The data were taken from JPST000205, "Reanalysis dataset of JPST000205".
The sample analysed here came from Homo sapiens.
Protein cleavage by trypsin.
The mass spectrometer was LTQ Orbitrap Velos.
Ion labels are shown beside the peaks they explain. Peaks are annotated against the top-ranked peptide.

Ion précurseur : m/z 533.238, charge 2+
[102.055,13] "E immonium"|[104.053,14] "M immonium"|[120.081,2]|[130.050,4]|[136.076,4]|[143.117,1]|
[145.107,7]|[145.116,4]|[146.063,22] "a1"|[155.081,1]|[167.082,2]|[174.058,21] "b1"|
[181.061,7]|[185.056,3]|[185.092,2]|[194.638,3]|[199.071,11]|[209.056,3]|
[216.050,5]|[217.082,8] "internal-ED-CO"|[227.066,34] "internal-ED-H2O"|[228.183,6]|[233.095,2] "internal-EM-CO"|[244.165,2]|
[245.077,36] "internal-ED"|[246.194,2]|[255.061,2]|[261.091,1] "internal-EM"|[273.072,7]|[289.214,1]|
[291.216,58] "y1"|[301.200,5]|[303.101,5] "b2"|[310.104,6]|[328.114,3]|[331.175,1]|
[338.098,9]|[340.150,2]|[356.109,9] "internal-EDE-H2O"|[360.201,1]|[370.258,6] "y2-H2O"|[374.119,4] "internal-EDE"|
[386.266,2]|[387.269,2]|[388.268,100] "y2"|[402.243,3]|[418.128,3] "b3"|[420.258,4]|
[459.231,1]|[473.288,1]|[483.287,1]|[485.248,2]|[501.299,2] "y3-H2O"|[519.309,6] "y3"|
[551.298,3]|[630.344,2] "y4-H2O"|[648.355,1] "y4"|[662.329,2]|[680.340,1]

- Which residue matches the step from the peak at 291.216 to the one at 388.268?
  Delta = 97.052; match: proline (P) (residue mass 97.053).

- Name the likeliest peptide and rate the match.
  #1 [Acetyl]-MEDEMPK[iTRAQ4plex]: 99%

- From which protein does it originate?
  Cytotoxic granule associated RNA binding protein TIA1 (TIA1, P31483), residues 1 to 7.

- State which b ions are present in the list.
  b1, b2 and b3.